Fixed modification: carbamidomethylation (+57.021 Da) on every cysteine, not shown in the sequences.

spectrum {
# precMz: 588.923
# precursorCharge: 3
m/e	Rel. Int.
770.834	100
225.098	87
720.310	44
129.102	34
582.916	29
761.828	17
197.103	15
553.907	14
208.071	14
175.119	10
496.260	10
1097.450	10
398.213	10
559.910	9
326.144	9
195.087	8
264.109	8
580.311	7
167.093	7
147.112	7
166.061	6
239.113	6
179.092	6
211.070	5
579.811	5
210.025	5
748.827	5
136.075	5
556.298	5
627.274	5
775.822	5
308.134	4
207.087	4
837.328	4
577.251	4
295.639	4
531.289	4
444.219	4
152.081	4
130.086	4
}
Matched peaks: {"y13^2": 770.834, "b2": 225.098, "y12^2": 720.310, "parent-H2O^3": 582.916, "y13-H2O^2": 761.828, "a2": 197.103, "y1": 175.119, "y9": 1097.450, "y14^3": 559.910, "b3": 326.144, "internal HT": 239.113, "immonium Y": 136.075, "y10^2": 627.274, "b3-H2O": 308.134, "b2-H2O": 207.087, "y7": 837.328, "y5^2": 295.639, "internal TGER": 444.219}
Plausible peptides:
#1 SHTGERPYSCPTCGR	very high, 99%
PTMs: only the fixed ones; Formula: C70H109N25O25S2; Intensity explained: 68%; Bond coverage: 8 of 14; Protein: Zinc finger and SCAN domain-containing protein 10 (Zscan10, Q3URR7); Taxon: Mus musculus; Neutral mass: 1763.747 Da; Stretches of unproven order: G4-E5, P7-Y8, S9-C10, P11-G14

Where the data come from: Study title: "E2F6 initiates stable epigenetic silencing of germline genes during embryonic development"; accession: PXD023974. The sample analysed here came from Mus musculus. Sample details: strain: E14TG2a embryonic stem cells; material: nuclear extract; genotype: control (no tagged E2F6); treatment: anti-HA immunoprecipitation. Measurements were performed with Q Exactive Plus as the instrument.